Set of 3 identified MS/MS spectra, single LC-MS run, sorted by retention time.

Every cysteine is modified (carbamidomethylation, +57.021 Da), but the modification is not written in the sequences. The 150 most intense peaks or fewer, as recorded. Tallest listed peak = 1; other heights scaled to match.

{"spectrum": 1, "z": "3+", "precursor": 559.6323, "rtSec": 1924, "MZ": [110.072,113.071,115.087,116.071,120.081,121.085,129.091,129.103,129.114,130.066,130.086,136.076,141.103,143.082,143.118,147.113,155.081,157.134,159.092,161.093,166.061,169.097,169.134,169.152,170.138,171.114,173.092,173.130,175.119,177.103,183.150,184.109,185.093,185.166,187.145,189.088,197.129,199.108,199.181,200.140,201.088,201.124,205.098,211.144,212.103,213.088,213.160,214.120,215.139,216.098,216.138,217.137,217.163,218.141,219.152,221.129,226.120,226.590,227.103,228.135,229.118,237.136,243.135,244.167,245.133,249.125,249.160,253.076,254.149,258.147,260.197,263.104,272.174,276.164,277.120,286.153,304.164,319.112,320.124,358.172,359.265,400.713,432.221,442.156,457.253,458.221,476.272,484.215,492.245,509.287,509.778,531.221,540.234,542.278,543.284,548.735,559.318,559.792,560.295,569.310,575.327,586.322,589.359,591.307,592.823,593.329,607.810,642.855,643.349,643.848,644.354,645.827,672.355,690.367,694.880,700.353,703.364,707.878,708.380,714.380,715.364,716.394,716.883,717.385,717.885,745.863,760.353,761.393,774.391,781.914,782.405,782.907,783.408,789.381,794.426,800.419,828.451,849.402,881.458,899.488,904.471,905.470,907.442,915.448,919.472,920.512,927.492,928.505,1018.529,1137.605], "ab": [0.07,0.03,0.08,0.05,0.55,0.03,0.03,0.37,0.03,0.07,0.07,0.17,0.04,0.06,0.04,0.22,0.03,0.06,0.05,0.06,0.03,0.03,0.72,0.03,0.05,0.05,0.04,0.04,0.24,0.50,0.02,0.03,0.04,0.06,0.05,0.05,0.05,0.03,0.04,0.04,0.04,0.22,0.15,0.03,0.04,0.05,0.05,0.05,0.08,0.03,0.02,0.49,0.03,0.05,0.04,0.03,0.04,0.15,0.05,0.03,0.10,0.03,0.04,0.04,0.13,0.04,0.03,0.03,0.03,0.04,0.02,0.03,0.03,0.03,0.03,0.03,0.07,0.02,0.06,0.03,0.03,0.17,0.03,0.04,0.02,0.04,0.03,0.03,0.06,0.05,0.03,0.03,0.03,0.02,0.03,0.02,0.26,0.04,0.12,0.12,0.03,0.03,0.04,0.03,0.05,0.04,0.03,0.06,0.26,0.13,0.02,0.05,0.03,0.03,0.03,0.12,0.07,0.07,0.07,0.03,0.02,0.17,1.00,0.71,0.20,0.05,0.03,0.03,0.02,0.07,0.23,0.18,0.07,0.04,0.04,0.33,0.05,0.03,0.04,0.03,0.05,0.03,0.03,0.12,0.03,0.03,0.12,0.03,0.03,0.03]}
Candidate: LMFTTRPGTASPIQ[Deamidated]R - 98%
Formula: C73H121N21O22S
Calculated mass: 1675.8716 Da
Cleavages seen: 8 of 14
Residues whose order the peaks leave open: T5-R6, P7-G8, T9-I13
Matched peaks: 716.883 y13++, 717.385 y13++ isotope, 120.081 imm. F, 217.137 a2, 643.349 y12++, 175.119 y1, 782.405 y14++, 717.885 y13++ 2nd isotope, 782.907 y14++ isotope, 643.848 y12++ isotope, 245.133 b2, 927.492 y9, 708.380 y13-H2O++ isotope, 707.878 y13-H2O++, 304.164 y2, 783.408 y14++ 2nd isotope, 592.823 y11++, 904.471 b8, 218.141 a2 isotope, 593.329 y11++ isotope, 905.470 b8 isotope, 121.085 imm. F isotope, 129.114 imm. R, 286.153 y2-H2O, 644.354 y12++ 2nd isotope

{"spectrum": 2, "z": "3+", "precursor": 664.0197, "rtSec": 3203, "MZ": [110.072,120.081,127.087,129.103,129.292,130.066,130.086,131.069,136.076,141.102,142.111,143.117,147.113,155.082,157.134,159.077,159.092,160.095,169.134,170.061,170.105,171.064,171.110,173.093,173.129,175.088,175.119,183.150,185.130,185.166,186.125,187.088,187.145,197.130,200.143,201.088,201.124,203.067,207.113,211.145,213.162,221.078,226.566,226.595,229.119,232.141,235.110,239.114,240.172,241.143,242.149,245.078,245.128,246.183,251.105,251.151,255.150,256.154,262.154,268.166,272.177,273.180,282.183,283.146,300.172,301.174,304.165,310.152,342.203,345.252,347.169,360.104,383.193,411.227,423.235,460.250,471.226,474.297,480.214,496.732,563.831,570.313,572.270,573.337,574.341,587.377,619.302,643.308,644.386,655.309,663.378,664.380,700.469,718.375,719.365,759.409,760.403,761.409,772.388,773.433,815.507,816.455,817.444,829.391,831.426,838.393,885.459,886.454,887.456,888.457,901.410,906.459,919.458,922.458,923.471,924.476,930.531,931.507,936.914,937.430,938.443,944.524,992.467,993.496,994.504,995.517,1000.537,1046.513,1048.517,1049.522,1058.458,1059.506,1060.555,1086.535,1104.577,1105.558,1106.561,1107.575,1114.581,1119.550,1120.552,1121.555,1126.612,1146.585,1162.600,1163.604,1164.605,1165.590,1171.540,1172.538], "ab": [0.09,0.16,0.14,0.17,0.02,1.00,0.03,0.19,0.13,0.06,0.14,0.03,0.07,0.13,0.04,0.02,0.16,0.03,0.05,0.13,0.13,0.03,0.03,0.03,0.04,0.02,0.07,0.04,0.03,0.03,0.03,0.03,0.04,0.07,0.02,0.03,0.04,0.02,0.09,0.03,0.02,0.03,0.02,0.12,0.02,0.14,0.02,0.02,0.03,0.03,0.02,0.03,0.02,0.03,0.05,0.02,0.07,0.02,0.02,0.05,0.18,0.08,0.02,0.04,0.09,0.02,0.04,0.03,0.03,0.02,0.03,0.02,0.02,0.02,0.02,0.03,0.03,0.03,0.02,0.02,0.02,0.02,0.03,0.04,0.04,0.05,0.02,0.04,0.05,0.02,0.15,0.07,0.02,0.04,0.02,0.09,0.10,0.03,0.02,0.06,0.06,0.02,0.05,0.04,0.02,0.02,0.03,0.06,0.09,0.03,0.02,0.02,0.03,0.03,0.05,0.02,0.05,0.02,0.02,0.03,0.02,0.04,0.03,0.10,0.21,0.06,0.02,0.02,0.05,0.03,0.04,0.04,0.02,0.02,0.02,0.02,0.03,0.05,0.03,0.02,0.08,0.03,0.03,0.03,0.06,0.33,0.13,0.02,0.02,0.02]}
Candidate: SFKPLAEASDEDLIEVVK - 90%
Formula: C89H144N20O31
Calculated mass: 1989.0306 Da
Cleavages seen: 15 of 17
Residues whose order the peaks leave open: S1-F2, K3-P4
Matched peaks: 129.103 y1-H2O, 120.081 imm. F, 207.113 a2, 147.113 y1, 773.433 b7, 815.507 y7, 644.386 b6, 587.377 y5, 573.337 b5, 173.129 y3++, 944.524 y8, 246.183 y2, 460.250 b4, 922.458 b17++, 130.086 y1-NH3, 1146.585 y10, 474.297 y4, 235.110 b2, 931.507 b9, 700.469 y6, 1046.513 b10, 345.252 y3

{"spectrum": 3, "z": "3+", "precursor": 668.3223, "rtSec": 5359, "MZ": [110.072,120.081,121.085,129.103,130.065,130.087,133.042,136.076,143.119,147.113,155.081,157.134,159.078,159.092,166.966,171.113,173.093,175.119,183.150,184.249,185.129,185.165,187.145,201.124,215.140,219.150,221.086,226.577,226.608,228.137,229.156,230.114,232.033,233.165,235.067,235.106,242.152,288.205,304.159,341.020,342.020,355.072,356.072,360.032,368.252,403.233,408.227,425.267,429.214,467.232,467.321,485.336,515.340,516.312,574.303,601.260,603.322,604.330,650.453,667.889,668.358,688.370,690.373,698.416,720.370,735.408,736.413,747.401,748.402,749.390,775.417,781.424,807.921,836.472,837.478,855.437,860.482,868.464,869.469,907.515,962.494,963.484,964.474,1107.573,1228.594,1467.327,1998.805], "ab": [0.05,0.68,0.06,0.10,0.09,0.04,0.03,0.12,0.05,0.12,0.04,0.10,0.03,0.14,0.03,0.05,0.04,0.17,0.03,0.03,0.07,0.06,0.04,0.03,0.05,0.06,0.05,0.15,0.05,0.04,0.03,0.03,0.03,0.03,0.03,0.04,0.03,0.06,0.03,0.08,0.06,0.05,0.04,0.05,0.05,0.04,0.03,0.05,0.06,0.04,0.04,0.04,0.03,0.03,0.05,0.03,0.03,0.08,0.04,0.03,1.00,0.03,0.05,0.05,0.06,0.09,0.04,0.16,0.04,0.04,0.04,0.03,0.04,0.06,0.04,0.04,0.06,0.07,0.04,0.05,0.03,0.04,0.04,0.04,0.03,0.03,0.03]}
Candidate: IDWDAFCSFLGSSIVER as its M+1 isotope - 98%
Formula: C90H132N22O28S
Calculated mass: 2000.9302 Da
Cleavages seen: 8 of 16
Residues whose order the peaks leave open: I1-A5, F6-F9
Matched peaks: 120.081 imm. F, 175.119 y1, 747.401 y7, 159.092 imm. W, 860.482 y8, 121.085 imm. F isotope, 690.373 y6, 748.402 y7 isotope, 403.233 y3, 601.260 b5, 201.124 a2, 304.159 y2, 516.312 y4, 133.042 imm. C(cam)

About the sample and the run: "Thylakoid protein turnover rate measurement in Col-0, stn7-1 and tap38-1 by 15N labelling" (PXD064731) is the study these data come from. Sample source (organism): Arabidopsis thaliana. The sample: strain: Col-0; genotype: wild type; treatment: 15N metabolic labelling. The digest was prepared with trypsin. The instrument in this experiment was Orbitrap Exploris 240; ions were fragmented by HCD.